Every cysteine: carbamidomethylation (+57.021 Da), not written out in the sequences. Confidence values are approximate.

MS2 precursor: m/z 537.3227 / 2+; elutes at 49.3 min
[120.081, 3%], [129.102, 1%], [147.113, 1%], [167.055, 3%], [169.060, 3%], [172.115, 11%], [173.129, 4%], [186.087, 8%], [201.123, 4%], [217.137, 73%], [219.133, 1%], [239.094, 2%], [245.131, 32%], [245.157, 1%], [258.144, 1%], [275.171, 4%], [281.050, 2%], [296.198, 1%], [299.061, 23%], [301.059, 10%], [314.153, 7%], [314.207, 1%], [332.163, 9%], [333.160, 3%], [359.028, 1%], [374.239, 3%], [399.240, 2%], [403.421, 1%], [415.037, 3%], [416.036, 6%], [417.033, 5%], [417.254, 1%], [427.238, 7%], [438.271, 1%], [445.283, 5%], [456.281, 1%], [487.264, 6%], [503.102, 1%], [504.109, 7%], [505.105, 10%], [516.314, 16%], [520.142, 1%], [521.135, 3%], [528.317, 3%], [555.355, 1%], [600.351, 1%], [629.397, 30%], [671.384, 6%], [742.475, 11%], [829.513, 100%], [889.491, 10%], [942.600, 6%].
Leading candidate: MISIIAAVQK (prob. 0.99)
PTMs: none
Elemental formula: C48H88N12O13S
Calculated mass: 1072.6315 Da
Intensity explained: 69%
Source protein: Receptor-type tyrosine-protein phosphatase alpha (PTPRA, P18433)
Precursor neutral mass: 1072.631 Da
Residues whose order the peaks leave open: none
What each peak is:
y1-H2O 129.102
y1 147.113
int. IS-CO 173.129
int. IS 201.123
a2 217.137
b2 245.131
y2-NH3 258.144
y2 275.171
int. ISI-H2O 296.198
b3-H2O 314.153
int. ISI 314.207
b3 332.163
y3 374.239
b4-H2O 427.238
y5 516.314
parent-H2O^2 528.317
y6 629.397
y7 742.475
y8 829.513
y9 942.600

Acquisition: The material is from Homo sapiens. Precursors were fragmented using HCD.